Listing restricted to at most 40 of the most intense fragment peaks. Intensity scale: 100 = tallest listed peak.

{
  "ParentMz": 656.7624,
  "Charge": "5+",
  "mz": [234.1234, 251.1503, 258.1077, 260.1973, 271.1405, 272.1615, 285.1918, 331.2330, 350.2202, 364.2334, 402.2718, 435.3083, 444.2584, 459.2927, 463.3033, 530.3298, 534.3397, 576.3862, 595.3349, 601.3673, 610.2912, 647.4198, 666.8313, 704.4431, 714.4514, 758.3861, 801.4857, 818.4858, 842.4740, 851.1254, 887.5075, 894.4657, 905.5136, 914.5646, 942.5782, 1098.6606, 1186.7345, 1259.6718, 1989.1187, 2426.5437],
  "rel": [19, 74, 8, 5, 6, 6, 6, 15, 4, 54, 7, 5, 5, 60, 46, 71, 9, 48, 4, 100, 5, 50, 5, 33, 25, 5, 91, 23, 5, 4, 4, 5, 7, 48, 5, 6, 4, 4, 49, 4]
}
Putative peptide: LHLVLAGNSEGAEPNADRLHASILSLAAGAALK (99%)
Modified residues: none
Calculated monoisotopic mass: 3278.7735 Da
Matched intensity: 90%
Cleavages seen: 18 of 32
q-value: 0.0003
Protein: Glucose/ribitol dehydrogenase family protein (sdr-1, A0A060HH82)
Precursor neutral mass: 3278.776 Da
Order not fixed by the main ion series: L1-H2, E10-E13, P14-I23, L32-K33
Labelled peaks: b2 = 251.1503, int. EGA = 258.1077, y2 = 260.1973, int. AAGA = 271.1405, int. ASI = 272.1615, y3 = 331.2330, int. HLV = 350.2202, b3 = 364.2334, y4 = 402.2718, a4 = 435.3083, b9-H2O 2+ = 444.2584, y5 = 459.2927, b4 = 463.3033, y6 = 530.3298, b5 = 576.3862, y7 = 601.3673, b6 = 647.4198, b7 = 704.4431, y8 = 714.4514, y9 = 801.4857, b8 = 818.4858, b9-H2O = 887.5075, b9 = 905.5136, y10 = 914.5646, y20 = 1989.1187

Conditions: The sample material stems from Nitrososphaera viennensis EN76. Digested with trypsin. The mass spectrometer was Q Exactive Plus. The peak lists were processed by MaxQuant, which moves fragments of known charge to their 1+ m/z.